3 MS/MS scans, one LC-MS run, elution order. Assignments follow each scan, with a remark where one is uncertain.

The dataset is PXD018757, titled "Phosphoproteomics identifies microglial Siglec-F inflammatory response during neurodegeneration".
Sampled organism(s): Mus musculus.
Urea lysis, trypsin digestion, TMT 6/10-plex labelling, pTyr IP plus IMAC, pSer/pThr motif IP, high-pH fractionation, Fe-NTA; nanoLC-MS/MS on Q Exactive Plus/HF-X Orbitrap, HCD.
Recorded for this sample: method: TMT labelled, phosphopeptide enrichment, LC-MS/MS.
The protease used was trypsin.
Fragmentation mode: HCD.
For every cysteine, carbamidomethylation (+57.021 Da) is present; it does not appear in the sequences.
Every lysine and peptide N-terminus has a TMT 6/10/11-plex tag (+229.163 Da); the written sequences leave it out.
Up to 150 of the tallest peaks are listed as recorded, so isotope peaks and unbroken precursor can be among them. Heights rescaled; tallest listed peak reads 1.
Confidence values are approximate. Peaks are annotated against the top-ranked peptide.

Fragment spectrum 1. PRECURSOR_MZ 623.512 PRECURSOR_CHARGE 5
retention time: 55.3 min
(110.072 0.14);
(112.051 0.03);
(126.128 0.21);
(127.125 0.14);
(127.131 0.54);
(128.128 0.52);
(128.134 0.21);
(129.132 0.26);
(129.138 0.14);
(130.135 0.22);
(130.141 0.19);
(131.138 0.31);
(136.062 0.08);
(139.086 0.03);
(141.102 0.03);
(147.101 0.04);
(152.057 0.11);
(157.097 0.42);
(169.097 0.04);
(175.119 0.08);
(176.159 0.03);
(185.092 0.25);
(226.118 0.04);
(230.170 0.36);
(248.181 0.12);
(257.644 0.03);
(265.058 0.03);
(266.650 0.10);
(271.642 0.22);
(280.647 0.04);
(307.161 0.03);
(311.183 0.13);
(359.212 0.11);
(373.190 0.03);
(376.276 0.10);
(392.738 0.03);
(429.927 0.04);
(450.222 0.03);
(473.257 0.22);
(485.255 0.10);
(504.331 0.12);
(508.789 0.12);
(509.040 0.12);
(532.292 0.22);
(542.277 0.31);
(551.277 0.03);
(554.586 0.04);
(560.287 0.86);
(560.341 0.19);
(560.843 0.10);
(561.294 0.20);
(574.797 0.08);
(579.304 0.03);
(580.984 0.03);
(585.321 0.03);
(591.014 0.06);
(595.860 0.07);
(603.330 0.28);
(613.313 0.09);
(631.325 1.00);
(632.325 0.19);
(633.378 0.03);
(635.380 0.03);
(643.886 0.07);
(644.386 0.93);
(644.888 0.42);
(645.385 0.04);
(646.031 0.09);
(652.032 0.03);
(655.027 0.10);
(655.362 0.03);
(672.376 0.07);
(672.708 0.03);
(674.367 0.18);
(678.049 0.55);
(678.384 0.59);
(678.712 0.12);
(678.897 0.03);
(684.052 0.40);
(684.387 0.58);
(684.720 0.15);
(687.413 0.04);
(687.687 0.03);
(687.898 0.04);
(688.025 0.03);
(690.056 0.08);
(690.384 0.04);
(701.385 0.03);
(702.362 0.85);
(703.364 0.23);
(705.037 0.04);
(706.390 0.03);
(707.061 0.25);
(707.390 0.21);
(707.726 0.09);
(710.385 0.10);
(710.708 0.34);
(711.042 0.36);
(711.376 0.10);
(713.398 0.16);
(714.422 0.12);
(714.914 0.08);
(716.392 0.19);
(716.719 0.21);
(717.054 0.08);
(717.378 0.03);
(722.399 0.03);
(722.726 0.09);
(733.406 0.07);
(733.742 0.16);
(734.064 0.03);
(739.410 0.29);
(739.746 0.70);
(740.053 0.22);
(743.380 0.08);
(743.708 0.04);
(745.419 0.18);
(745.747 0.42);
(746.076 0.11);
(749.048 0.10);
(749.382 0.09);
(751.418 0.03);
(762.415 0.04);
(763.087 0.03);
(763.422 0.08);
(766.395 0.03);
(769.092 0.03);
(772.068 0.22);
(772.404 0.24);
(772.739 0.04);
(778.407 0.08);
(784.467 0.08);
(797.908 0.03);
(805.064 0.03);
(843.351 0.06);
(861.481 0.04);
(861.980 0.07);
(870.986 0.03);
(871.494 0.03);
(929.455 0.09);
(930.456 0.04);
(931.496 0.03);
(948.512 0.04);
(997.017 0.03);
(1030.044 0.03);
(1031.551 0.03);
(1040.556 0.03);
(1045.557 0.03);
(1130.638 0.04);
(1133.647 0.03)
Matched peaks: 376.276 -> y1; 504.331 -> y2; 633.378 -> y3; 762.415 -> y4; 560.341 -> y5(2+); 595.860 -> y6(2+); 644.386 -> y7(2+); 429.927 -> y7(3+); 613.313 -> y12(3+); 359.212 -> b1; 473.257 -> b2; 560.287 -> b3; 631.325 -> b4; 702.362 -> b5; 635.380 -> y7-18(2+); 678.897 -> y8-98(2+); 714.422 -> y9-98(2+); 797.908 -> y10-18(2+); 542.277 -> b3-18; 532.292 -> a3; 603.330 -> a4; 674.367 -> a5; 311.183 -> internal PGR; 230.170 -> cleaved tag; 126.128 -> tag reporter; 127.125 -> tag reporter; 127.131 -> tag reporter; 128.128 -> tag reporter; 128.134 -> tag reporter; 129.132 -> tag reporter; 129.138 -> tag reporter; 130.135 -> tag reporter; 130.141 -> tag reporter; 131.138 -> tag reporter; 560.843 -> y5(2+) isotope; 561.294 -> b3 isotope; 632.325 -> b4 isotope; 644.888 -> y7(2+) isotope; 645.385 -> y7(2+) 2nd isotope; 703.364 -> b5 isotope
Peptide call: ENSAAPS[Phospho]PGRPQSAS[Phospho]PAKEEQK (prob. 85%); or ENSAAPS[Phospho]PGRPQS[Phospho]ASPAKEEQK (prob. 5%); or ENSAAPSPGRPQS[Phospho]AS[Phospho]PAKEEQK (prob. 5%)
Elemental formula: C117[13C]12H214N33[15N]3O48P2

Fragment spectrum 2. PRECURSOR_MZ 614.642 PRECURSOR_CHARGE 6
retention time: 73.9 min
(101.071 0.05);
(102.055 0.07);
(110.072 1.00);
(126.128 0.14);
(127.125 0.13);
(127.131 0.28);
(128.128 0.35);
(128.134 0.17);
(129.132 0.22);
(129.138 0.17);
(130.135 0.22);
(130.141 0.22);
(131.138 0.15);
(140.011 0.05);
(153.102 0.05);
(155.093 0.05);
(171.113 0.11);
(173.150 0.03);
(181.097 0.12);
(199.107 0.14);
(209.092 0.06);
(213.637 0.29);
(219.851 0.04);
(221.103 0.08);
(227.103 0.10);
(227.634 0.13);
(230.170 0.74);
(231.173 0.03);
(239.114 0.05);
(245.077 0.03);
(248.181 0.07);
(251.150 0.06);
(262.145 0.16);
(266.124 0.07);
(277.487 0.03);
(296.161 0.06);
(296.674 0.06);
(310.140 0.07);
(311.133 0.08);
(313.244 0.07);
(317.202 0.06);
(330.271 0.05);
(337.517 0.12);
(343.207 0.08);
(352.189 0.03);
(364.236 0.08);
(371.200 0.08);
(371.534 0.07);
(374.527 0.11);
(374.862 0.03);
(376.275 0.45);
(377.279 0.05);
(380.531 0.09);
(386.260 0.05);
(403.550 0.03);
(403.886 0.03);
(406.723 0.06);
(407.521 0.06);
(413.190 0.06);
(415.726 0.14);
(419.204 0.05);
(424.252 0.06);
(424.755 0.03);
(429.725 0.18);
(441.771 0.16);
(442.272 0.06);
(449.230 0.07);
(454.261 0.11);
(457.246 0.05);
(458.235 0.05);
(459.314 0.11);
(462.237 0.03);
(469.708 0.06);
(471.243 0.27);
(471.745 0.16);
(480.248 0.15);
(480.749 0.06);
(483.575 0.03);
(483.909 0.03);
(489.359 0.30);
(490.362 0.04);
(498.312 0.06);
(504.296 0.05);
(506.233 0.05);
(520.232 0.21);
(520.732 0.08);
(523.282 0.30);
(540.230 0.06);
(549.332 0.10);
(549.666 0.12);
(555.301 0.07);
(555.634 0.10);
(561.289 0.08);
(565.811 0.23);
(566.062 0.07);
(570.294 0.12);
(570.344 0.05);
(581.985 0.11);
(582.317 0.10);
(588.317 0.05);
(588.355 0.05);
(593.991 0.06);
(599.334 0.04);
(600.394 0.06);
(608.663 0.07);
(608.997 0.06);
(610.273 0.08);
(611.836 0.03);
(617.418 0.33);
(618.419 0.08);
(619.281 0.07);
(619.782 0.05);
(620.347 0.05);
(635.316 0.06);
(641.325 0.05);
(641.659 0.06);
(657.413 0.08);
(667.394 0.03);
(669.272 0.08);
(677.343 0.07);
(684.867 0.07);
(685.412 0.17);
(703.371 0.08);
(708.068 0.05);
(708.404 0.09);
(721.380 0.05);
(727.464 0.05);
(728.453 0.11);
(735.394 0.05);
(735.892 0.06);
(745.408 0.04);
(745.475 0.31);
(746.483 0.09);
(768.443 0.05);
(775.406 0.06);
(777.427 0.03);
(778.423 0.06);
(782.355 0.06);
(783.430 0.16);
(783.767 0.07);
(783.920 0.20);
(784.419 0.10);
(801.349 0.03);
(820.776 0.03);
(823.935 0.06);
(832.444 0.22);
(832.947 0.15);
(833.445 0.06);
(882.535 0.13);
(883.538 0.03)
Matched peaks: 376.275 -> y1; 489.359 -> y2; 617.418 -> y3; 745.475 -> y4; 882.535 -> y5; 441.771 -> y5(2+); 498.312 -> y6(2+); 620.347 -> y8(2+); 684.867 -> y9(2+); 735.394 -> y10(2+); 783.920 -> y11(2+); 832.444 -> y12(2+); 555.301 -> y12(3+); 708.068 -> y14(3+); 783.430 -> y16(3+); 317.202 -> b1; 454.261 -> b2; 227.634 -> b2(2+); 311.133 -> b3(2+); 600.394 -> y3-17; 727.464 -> y4-18; 728.453 -> y4-17; 611.836 -> y8-17(2+); 775.406 -> y11-17(2+); 823.935 -> y12-17(2+); 523.282 -> b3-98; 262.145 -> b3-98(2+); 721.380 -> b5-98; 801.349 -> b5-18; 429.725 -> b6-98(2+); 469.708 -> b6-18(2+); 520.232 -> b7-98(2+); 619.281 -> b9-98(2+); 171.113 -> internal PT-28; 181.097 -> internal PT-18; 199.107 -> internal PT; 209.092 -> internal PE-18; 221.103 -> internal TH-18; 227.103 -> internal PE; 239.114 -> internal TH; 245.077 -> internal ED; 251.150 -> internal LH; 266.124 -> internal HQ; 296.161 -> internal PTP; 459.314 -> internal TK; 540.230 -> internal PPTED; 570.344 -> internal ETK-18; 588.355 -> internal ETK; 669.272 -> internal PPTEDE; 685.412 -> internal PETK; 101.071 -> immonium Q; 102.055 -> immonium E; 110.072 -> immonium H; 230.170 -> cleaved tag; 126.128 -> tag reporter; 127.125 -> tag reporter; 127.131 -> tag reporter; 128.128 -> tag reporter; 128.134 -> tag reporter; 129.132 -> tag reporter; 129.138 -> tag reporter; 130.135 -> tag reporter; 130.141 -> tag reporter; 131.138 -> tag reporter; 231.173 -> cleaved tag isotope; 377.279 -> y1 isotope; 442.272 -> y5(2+) isotope; 490.362 -> y2 isotope; 520.732 -> b7-98(2+) isotope; 555.634 -> y12(3+) isotope; 618.419 -> y3 isotope; 619.782 -> b9-98(2+) isotope; 708.404 -> y14(3+) isotope; 735.892 -> y10(2+) isotope; 746.483 -> y4 isotope; 783.767 -> y16(3+) isotope; 784.419 -> y11(2+) isotope; 832.947 -> y12(2+) isotope; 833.445 -> y12(2+) 2nd isotope; 883.538 -> y5 isotope
Peptide call: SHS[Phospho]PTHT[Phospho]PTPETKPPTEDELHQQIK (prob. 65%); or SHS[Phospho]PTHTPT[Phospho]PETKPPTEDELHQQIK (prob. 30%)

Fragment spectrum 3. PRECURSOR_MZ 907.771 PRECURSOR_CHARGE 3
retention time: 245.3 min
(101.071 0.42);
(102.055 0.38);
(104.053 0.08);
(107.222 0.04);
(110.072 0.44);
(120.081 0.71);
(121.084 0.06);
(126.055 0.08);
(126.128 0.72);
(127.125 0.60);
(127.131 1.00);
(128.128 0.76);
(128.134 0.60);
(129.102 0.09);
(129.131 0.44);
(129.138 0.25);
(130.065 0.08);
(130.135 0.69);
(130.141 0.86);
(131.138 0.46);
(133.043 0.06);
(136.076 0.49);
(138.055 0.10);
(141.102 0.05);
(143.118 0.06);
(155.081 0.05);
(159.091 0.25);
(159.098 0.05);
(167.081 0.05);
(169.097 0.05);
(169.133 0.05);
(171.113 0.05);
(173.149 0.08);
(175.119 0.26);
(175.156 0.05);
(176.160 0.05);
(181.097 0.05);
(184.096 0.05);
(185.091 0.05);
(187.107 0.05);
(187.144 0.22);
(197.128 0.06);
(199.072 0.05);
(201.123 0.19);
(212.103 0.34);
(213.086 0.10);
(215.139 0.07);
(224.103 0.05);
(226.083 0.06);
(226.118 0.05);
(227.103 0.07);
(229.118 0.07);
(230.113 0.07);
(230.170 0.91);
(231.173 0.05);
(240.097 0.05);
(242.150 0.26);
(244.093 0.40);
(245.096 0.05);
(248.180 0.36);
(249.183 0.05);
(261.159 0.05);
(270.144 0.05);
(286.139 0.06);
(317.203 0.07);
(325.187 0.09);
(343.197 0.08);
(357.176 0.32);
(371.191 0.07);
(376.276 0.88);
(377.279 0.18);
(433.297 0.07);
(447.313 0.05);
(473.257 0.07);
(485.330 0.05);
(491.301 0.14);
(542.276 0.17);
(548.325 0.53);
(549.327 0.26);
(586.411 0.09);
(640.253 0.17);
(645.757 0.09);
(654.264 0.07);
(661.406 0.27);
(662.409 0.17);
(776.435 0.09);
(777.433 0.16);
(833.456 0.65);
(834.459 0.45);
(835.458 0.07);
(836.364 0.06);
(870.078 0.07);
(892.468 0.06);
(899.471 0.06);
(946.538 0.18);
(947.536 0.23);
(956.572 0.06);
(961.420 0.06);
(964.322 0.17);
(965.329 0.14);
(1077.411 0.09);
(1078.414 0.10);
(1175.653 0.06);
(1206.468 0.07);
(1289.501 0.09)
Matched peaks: 376.276 -> y1; 491.301 -> y2; 548.325 -> y3; 661.406 -> y4; 776.435 -> y5; 833.456 -> y6; 946.538 -> y7; 317.203 -> b1; 964.322 -> b6; 1077.411 -> b7; 473.257 -> b3-98; 640.253 -> b4-98; 1289.501 -> b9-17; 286.139 -> internal LGD; 325.187 -> internal LQT-18; 343.197 -> internal LQT; 357.176 -> internal LQD; 371.191 -> internal ELQ; 101.071 -> immonium Q; 102.055 -> immonium E; 230.170 -> cleaved tag; 126.128 -> tag reporter; 127.125 -> tag reporter; 127.131 -> tag reporter; 128.128 -> tag reporter; 128.134 -> tag reporter; 129.131 -> tag reporter; 129.138 -> tag reporter; 130.135 -> tag reporter; 130.141 -> tag reporter; 131.138 -> tag reporter; 231.173 -> cleaved tag isotope; 377.279 -> y1 isotope; 549.327 -> y3 isotope; 662.409 -> y4 isotope; 834.459 -> y6 isotope; 835.458 -> y6 2nd isotope; 965.329 -> b6 isotope; 1078.414 -> b7 isotope
Peptide call: SSS[Phospho]S[Phospho]PELQTLQDILGDLGDK (prob. 55%); or SS[Phospho]SS[Phospho]PELQTLQDILGDLGDK (prob. 45%)